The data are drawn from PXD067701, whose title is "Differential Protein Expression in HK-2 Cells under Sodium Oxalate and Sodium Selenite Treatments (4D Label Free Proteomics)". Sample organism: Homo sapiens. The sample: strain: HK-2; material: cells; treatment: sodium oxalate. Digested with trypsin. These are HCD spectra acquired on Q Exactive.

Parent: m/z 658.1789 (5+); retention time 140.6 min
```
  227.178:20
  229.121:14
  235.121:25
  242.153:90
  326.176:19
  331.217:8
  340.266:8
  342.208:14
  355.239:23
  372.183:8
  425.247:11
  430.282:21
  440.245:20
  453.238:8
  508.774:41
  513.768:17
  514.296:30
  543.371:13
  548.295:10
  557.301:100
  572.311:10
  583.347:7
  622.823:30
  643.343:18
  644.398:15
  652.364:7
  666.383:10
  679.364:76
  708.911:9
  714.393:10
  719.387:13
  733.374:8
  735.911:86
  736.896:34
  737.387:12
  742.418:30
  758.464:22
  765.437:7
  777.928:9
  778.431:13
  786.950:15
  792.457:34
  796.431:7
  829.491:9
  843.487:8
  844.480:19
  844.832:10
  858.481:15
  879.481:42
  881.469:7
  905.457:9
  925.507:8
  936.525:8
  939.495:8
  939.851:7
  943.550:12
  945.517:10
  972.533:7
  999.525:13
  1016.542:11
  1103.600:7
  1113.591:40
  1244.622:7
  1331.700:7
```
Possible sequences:
* LQIVEMPLAHK(+43.01)LSSLIILMPHHVEPLER, probability 0.80
Neutral mass: 3285.858 Da
Explained peaks: 227.178 = internal LI, 229.121 = internal VE, 235.121 = internal PH, 242.153 = b2, 326.176 = internal VEP, 340.266 = internal LII, 342.208 = internal IVE, 355.239 = b3, 372.183 = internal PHH, 440.245 = y7^2, 453.238 = y11^3, 508.774 = y8^2, 514.296 = y4, 548.295 = y9-H2O^2, 557.301 = y9^2, 583.347 = b5, 622.823 = y10^2, 643.343 = y5, 652.364 = b11^2, 679.364 = y11^2, 708.911 = b12^2, 714.393 = b6, 735.911 = y12^2, 742.418 = y6, 786.950 = b14-H2O^2, 792.457 = y13^2, 843.487 = b15-H2O^2, 858.481 = y22^3, 879.481 = y7, 999.525 = y8-NH3, 1016.542 = y8, 1113.591 = y9, 1244.622 = y10